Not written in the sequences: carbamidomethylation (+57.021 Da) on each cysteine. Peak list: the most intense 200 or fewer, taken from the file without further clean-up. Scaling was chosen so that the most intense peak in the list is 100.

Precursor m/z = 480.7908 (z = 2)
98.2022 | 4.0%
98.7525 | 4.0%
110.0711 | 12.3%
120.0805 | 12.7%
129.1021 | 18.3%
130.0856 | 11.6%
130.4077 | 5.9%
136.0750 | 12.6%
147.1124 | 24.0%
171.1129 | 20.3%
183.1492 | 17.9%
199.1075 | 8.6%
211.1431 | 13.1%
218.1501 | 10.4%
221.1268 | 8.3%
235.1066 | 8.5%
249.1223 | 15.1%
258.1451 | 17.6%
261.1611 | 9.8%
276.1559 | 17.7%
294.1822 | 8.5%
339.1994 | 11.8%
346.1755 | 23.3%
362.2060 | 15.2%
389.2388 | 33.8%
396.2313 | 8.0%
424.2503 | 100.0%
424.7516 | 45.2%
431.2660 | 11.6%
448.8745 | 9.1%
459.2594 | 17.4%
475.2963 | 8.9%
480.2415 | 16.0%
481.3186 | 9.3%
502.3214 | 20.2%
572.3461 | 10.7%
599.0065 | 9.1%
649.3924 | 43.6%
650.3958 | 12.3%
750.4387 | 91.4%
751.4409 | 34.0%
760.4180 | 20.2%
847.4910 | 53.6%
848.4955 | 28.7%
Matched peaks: {"147.1124": "y1", "276.1559": "y2", "389.2388": "y3", "502.3214": "y4", "649.3924": "y5", "750.4387": "y6", "847.4910": "y7", "424.2503": "y7^2", "211.1431": "b2", "459.2594": "b4", "572.3461": "b5", "129.1021": "y1-H2O", "130.0856": "y1-NH3", "258.1451": "y2-H2O", "294.1822": "b3-H2O", "183.1492": "a2", "431.2660": "a4", "171.1129": "int. PT-CO", "199.1075": "int. PT", "221.1268": "int. TF-CO", "249.1223": "int. TF", "261.1611": "int. FI", "346.1755": "int. PTF", "362.2060": "int. TFI", "120.0805": "F immonium", "424.7516": "y7^2+i", "650.3958": "y5+i", "751.4409": "y6+i", "848.4955": "y7+i"}
Match: LPTFILEK, 0.99
Molecular formula: C47H77N9O12
Error: -2.2 ppm
Matched intensity: 83%
Cleavages seen: 7 of 7
Measured neutral mass: 959.567 Da
Peptide ends: one end was not made by the enzyme

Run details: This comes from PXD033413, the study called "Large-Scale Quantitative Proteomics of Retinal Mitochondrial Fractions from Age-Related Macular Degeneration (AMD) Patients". The sample originates from Homo sapiens. RPE pellets freeze/thawed, differential centrifugation to organelle-enriched fraction; surfactant cocktail extraction, precipitation, on-pellet tryptic digestion; nano-LC (65 cm C18, 180 min) Orbitrap Fusion Lumos DDA, HCD, 240k MS1 (IonStar label-free). Experimental condition: material: retinal pigment epithelium, organelle-enriched fraction; clinical group: no AMD (Minnesota Grading System stage 1). Proteolysis was carried out with trypsin. The peptides were measured on Orbitrap Fusion Lumos.